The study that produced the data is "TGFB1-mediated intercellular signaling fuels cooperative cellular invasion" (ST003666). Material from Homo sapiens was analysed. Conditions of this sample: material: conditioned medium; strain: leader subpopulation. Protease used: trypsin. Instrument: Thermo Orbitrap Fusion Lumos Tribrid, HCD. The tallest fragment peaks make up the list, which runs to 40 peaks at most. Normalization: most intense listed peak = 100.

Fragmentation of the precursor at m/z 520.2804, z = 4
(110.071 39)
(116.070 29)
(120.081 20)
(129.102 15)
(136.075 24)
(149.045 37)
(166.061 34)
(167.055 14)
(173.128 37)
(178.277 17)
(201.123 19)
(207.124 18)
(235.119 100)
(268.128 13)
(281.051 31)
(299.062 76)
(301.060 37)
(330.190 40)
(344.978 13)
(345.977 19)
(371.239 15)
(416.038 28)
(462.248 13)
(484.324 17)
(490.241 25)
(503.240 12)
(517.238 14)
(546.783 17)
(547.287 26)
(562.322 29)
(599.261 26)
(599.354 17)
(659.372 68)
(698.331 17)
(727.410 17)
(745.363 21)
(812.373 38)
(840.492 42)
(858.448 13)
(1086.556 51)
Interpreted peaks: y5 562.32 | y6 659.37 | y6^2+ 330.19 | b2 235.12 | b9^2+ 490.24 | b10^2+ 546.78 | y1-18 129.10 | a2 207.12 | HPNL internal 462.25 | Imm-H 110.07
Suggested sequence: PHPNLHGPEILDVPSTVQK
Certainty: 0.90
Other candidates: n/a
Modifications: none | Elemental formula: C93H148N26O28 | Calculated mass: 2077.0956 Da | Mass error: -1.5 ppm | Explained intensity: 32% | Bonds covered: 5 of 18 | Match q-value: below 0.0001 | Protein's organism: Homo sapiens | Precursor neutral mass: 2077.092 Da